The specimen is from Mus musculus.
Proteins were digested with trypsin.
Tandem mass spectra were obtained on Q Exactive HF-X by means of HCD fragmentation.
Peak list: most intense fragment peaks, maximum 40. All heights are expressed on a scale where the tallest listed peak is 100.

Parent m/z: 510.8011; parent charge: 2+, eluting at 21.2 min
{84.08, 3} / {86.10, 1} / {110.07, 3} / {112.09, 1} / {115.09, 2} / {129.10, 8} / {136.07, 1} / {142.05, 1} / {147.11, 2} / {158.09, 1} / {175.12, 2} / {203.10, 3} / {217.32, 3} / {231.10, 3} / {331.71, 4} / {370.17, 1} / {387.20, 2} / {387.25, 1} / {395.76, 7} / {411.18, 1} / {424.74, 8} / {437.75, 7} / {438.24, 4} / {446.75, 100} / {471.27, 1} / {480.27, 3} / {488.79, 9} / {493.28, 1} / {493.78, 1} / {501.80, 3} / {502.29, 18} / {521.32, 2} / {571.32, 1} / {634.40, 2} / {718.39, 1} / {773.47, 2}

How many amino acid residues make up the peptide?
Residue count: 8.

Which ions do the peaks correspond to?
147.11 = y_1, 521.32 = y_4, 634.40 = y_5, 395.76 = y_6^2, 231.10 = b_2, 387.20 = b_3, 571.32 = b_5, 718.39 = b_6, 437.75 = b_7^2, 129.10 = y_1-18, 773.47 = y_6-17, 387.25 = y_6-17^2, 370.17 = b_3-17, 203.10 = a_2, 502.29 = prec-17^2, 84.08 = imm. K-17, 86.10 = imm. L/I, 112.09 = imm. R-17

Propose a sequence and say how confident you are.
1. TERLAFRK: 0.99